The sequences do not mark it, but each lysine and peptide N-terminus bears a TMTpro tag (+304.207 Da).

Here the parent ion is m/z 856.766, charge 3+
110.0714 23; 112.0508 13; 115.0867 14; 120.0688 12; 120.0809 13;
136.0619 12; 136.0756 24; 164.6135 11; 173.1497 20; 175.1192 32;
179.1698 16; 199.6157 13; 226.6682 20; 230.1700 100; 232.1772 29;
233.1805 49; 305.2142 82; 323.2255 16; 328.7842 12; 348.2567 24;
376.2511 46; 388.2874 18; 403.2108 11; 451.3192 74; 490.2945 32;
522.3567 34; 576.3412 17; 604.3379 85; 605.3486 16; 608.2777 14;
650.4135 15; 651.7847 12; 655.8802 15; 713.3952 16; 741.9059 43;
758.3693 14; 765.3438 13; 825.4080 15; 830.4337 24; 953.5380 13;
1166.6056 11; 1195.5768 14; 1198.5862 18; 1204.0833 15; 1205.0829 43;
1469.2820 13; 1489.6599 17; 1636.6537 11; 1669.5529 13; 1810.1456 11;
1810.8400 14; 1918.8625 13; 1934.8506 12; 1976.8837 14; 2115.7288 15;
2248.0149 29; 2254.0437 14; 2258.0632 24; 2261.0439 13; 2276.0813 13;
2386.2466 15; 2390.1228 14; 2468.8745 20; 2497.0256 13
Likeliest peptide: ANNPEQNRLSECEEQAK
Estimated confidence: probable
Modified residues: only the fixed ones
Chemical formula: C93[13C]14H176N28[15N]4O38S
Calculated monoisotopic mass: 2567.2895 Da
Source protein: Staphylococcal nuclease domain-containing protein 1 (SND1, Q7KZF4)
Organism: Homo sapiens
Stretches of unproven order: P4-E5, Q6-E14
What each peak is:
- tag ion, 305.2142
- a1, 348.2567
- b1, 376.2511
- y1, 451.3192
- b2, 490.2945
- y2, 522.3567
- a3, 576.3412
- b3, 604.3379
- y3, 650.4135
- b5, 830.4337

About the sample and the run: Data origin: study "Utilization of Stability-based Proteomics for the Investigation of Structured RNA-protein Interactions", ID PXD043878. The analysed material came from Homo sapiens. Recorded for this sample: strain: LNCaP; material: nuclear lysate. Peptides were generated by digestion with trypsin. Mass spectrometer Orbitrap Exploris 480, fragmentation HCD.